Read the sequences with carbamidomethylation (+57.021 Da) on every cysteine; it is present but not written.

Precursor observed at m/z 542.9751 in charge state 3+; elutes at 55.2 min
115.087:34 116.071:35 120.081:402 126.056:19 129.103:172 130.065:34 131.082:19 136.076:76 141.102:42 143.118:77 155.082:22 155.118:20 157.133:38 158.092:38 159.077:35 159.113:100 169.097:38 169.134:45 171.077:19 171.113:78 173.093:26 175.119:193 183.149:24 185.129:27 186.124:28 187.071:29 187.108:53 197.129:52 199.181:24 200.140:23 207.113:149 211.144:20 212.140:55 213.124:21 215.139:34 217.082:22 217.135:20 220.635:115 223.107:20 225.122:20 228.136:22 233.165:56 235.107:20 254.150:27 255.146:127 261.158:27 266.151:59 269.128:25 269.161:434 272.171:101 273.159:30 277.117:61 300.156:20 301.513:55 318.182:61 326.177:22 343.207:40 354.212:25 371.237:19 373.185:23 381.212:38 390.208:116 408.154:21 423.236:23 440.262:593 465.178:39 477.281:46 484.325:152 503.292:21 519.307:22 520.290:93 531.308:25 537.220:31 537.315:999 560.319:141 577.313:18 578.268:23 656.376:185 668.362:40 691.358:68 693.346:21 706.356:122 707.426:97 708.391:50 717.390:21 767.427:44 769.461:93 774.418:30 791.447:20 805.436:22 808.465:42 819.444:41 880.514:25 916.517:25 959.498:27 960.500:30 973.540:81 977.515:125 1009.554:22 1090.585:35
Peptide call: KLGMFELTGLPPAPR
Match confidence: 0.99
PTMs: none; Chemical formula: C75H123N19O19S; Theoretical neutral mass: 1625.8963 Da; Share of listed intensity explained: 62%; From protein: Chaperone protein DnaK (dnaK, A0ABY6IGM5); Residues: 429-443; Neutral mass: 1625.903 Da
Matched peaks: 537.32 is y5, 440.26 is y4, 269.16 is y5++, 120.08 is immonium F, 175.12 is y1, 207.11 is b4-NH3++, 255.15 is y2-NH3, 977.52 is b9, 706.36 is b6, 220.64 is y4++, 272.17 is y2, 707.43 is y7, 520.29 is y5-NH3, 171.11 is internal LG, 143.12 is internal LG-CO, 277.12 is internal FE, 266.15 is internal PPA, 197.13 is internal LT-H2O, 141.10 is b3-H2O++, 808.47 is y8, 819.44 is b7, 343.21 is y3, 465.18 is internal GMFE, 169.10 is internal PA, 158.09 is y1-NH3, 1090.59 is b10, 159.08 is internal TG, 215.14 is internal LT, 960.50 is b9-NH3, 959.50 is b9-H2O, 354.21 is y7++, 183.15 is internal LP-CO, 423.24 is y4-NH3, 326.18 is y3-NH3, 791.45 is y8-NH3, 211.14 is internal LP, 131.08 is internal TG-CO, 577.31 is b5

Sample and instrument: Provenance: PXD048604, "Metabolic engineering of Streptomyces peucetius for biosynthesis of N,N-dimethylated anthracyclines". Organism of origin: Streptomyces peucetius subsp. caesius. Protein cleavage by trypsin. Setup: Q Exactive HF, HCD.